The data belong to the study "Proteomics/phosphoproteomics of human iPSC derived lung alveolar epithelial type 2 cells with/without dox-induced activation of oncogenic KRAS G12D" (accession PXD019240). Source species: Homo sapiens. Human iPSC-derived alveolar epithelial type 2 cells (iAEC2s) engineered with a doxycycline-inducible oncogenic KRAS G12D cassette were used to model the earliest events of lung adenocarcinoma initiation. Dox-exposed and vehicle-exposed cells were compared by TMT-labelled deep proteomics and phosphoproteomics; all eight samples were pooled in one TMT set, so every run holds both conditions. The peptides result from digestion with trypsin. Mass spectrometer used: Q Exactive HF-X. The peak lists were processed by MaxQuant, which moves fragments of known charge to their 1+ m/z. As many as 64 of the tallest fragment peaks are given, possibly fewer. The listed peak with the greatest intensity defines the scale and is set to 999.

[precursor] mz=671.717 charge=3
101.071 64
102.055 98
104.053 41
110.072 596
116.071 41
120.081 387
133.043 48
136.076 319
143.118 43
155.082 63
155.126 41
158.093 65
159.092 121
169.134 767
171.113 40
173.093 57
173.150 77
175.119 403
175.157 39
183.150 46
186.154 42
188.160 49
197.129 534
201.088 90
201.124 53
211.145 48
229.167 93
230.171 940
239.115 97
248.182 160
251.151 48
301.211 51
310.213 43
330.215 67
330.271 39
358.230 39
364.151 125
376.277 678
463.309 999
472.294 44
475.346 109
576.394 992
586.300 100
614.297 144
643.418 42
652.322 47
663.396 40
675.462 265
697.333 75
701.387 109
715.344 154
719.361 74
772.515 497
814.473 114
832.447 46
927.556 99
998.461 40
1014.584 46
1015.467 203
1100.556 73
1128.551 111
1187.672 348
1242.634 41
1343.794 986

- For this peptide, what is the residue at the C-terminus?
  Lysine, symbol K.

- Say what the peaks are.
  376.28 is y1; 463.31 is y2; 576.39 is y3; 675.46 is y4; 772.52 is y5; 201.09 is b2; 364.15 is b3; 614.30 is b5; 715.34 is b6; 1015.47 is b9; 1128.55 is b10; 697.33 is b6-H2O; 173.09 is a2; 586.30 is a5; 1100.56 is a10; 143.12 is int. GL-CO; 169.13 is int. PV-CO; 171.11 is int. GL; 183.15 is int. LP-CO; 197.13 is int. PV; 201.12 is int. IS; 211.15 is int. LP; 239.12 is int. HT; 251.15 is int. LH; 310.21 is int. LPV; 102.06 is imm. E; 110.07 is imm. H; 136.08 is imm. Y; 159.09 is imm. W; 230.17 is whole tag

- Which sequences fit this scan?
  AEYLHTWGGLLPVISK(tmt)
How sure: 0.99

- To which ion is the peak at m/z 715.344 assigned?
  m/z 715.344 is b6: the first 6 residues (AEYLHT), charge 1+.